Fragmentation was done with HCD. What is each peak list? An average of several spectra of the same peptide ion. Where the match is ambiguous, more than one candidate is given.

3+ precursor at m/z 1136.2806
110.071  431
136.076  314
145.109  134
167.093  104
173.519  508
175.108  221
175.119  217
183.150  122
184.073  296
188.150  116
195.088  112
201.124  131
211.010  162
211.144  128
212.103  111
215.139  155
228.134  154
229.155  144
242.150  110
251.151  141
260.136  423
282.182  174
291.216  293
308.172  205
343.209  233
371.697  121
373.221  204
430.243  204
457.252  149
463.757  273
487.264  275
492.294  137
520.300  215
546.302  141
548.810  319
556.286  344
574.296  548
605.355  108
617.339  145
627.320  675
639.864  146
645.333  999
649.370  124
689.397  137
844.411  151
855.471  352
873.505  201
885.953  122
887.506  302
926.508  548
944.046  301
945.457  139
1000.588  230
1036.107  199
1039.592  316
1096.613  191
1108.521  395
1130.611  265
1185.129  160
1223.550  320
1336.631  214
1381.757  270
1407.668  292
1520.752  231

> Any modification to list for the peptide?
Yes, modified as follows: an iTRAQ 4-plex tag on the N-terminus and carbamidomethylation on C27.

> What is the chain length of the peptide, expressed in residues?
Peptide length = 33 residues.

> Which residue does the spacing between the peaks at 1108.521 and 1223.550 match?
The observed gap, 115.029, agrees with the residue mass of aspartate (D), 115.027.

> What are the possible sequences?
(itraq4)-DLGGSAPLAIGLSVALGHLLAIDYTGC(cam)GINPAR - 0.99

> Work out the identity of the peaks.
175.119 (y(1)), 343.209 (y(3)), 457.252 (y(4)), 844.411 (y(8)), 945.457 (y(9)), 1108.521 (y(10)), 1223.550 (y(11)), 1336.631 (y(12)), 1407.668 (y(13)), 1520.752 (y(14)), 885.953 (y(16)(2+)), 1381.757 (y(27)(2+)), 260.136 (b(1)), 373.221 (b(2)), 430.243 (b(3)), 487.264 (b(4)), 574.296 (b(5)), 645.333 (b(6)), 855.471 (b(8)), 926.508 (b(9)), 1039.592 (b(10)), 1096.613 (b(11)), 887.506 (b(18)(2+)), 944.046 (b(19)(2+)), 1000.588 (b(20)(2+)), 1036.107 (b(21)(2+)), 556.286 (b(5)-H2O), 627.320 (b(6)-H2O), 546.302 (a(5)), 617.339 (a(6)), 1130.611 (precursor-NH3(3+)), 167.093 (int(GH-CO)), 183.150 (int(PL-CO)), 195.088 (int(GH)), 201.124 (int(LS)), 211.144 (int(PL)), 212.103 (int(NP)), 228.134 (int(IN)), 242.150 (int(AIG)), 251.151 (int(HL)), 282.182 (int(APL)), 308.172 (int(LGH)), 110.071 (immonium H), 136.076 (immonium Y), 145.109 (cleaved tag)

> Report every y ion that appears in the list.
y1, y3, y4, y8, y9, y10, y11, y12, y13, y14, y16 and y27.

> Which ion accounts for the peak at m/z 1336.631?
m/z 1336.631 represents y(12), namely the last 12 residues (IDYTGCGINPAR), charge 1+.

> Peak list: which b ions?
b1, b2, b3, b4, b5, b6, b8, b9, b10, b11, b18, b19, b20 and b21.